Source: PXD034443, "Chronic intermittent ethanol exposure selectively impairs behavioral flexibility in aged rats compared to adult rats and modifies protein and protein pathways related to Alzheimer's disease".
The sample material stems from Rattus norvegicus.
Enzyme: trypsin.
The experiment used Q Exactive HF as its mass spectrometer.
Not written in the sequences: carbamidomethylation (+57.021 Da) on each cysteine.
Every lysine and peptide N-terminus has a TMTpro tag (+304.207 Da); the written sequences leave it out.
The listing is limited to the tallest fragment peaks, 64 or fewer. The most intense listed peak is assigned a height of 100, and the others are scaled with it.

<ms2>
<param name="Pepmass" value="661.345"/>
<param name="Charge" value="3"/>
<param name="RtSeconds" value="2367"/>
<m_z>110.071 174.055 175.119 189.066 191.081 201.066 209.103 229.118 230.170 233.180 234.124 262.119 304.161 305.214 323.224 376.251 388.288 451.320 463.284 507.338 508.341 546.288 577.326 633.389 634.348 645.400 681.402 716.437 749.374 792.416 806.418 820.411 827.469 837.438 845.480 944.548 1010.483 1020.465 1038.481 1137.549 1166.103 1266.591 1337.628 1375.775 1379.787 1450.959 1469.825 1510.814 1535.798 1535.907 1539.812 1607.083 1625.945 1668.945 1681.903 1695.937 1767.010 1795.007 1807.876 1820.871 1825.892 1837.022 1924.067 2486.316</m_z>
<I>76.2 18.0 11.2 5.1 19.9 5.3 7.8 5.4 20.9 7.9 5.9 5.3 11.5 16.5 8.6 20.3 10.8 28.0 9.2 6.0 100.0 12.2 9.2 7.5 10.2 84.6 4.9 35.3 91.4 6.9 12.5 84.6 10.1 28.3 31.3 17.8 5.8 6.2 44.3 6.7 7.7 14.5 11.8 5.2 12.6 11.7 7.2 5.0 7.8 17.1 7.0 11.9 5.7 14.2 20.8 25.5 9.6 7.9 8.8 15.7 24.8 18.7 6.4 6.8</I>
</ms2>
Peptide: ASNGDAW[+31.9898]VEAHGK
Est. probability: 90%
Mods: dioxidation on W7
Elemental formula: C73[13C]14H134N20[15N]4O28
Monoisotopic mass: 1981.0150 Da
Intensity explained: 61%
Bonds covered: 12 of 12
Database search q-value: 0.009
From protein: Stress-70 protein, mitochondrial (Hspa9, P48721)
Residues: 147-159
Taxon: Rattus norvegicus
Precursor neutral mass: 1981.013 Da
Order not shown by the fragments: none
Fragment ions: imm H 110.071 | int. AH 209.103 | int. VE 229.118 | cleaved tag 305.214 | b1 376.251 | y1 451.320 | b2 463.284 | y2 508.341 | b3 577.326 | b4 634.348 | y3 645.400 | y4 716.437 | b5 749.374 | a6 792.416 | b6 820.411 | y5-H2O 827.469 | y5 845.480 | y6 944.548 | a7 1010.483 | b7-H2O 1020.465 | b7 1038.481 | b8 1137.549 | b9 1266.591 | b10 1337.628